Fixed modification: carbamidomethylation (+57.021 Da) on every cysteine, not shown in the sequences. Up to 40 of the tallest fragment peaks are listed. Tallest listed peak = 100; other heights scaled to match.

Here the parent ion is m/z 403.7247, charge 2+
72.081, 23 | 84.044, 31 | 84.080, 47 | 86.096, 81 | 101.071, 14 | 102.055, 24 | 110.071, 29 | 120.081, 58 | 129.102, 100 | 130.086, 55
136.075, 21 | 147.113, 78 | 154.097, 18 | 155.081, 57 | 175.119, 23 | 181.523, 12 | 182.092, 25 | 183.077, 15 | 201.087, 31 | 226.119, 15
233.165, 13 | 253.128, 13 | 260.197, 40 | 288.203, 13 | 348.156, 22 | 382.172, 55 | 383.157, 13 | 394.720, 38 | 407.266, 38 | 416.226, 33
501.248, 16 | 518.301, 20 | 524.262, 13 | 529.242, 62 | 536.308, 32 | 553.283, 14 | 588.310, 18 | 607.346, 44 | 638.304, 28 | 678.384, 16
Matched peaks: E-H2O immonium 84.044; K-NH3 immonium 84.080; L/I immonium 86.096; a1 101.071; E immonium 102.055; F immonium 120.081; y1-H2O 129.102; y1-NH3 130.086; y1 147.113; b2-H2O 182.092; b2-NH3 183.077; int. AE 201.087; b3-H2O 253.128; y2 260.197; int. AEF 348.156; b4-H2O 382.172; b4-NH3 383.157; p-H2O^2 394.720; y3 407.266; y4-H2O 518.301; b5-H2O 529.242; y4 536.308; y5 607.346; y6 678.384
ID: QAAEFLK
P(correct): 99%
Alternative assignments: none in contention
Chemical formula: C37H59N9O11 | Monoisotopic mass: 805.4334 Da | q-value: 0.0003 | Protein: Kelch motif protein (TGME49_319340, A0A125YGF7) | Residues: 101-107 | Species: Toxoplasma gondii | Residues the ladder does not order: none

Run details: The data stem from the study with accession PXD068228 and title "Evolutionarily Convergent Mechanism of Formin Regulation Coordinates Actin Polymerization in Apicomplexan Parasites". Origin (species): Toxoplasma gondii ME49. Sample conditions: strain: ME49; extract: in-gel tryptic digest. Enzymatic digestion was performed using trypsin. Recorded on Orbitrap Eclipse.